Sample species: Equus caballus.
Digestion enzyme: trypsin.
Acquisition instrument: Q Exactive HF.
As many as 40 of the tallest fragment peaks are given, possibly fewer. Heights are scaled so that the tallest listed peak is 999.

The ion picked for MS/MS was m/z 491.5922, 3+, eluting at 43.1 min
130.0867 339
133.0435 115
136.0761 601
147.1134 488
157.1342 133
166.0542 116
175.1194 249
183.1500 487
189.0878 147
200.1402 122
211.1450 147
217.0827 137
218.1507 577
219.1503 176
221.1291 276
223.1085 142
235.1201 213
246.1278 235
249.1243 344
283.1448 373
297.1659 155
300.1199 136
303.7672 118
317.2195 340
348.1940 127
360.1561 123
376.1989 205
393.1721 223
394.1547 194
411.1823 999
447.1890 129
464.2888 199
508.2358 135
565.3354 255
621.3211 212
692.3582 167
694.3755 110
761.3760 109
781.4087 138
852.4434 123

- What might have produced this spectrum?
  C(+57.02)LHPLASETFVAK - very strong

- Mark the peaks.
  130.09 is y1-NH3, 133.04 is a1, 147.11 is y1, 183.15 is internal-PL-CO, 189.09 is internal-SE-CO, 200.14 is y2-H2O, 211.15 is internal-PL, 217.08 is internal-SE, 218.15 is y2, 221.13 is internal-TF-CO, 235.12 is internal-HP, 246.13 is a2, 249.12 is internal-TF, 317.22 is y3, 348.19 is internal-TFV, 393.17 is b3-H2O, 411.18 is b3, 464.29 is y4, 508.24 is b4, 565.34 is y5, 621.32 is b5, 692.36 is b6, 694.38 is y6, 761.38 is b7-H2O, 781.41 is y7, 852.44 is y8

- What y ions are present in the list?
  y1, y2, y3, y4, y5, y6, y7 and y8.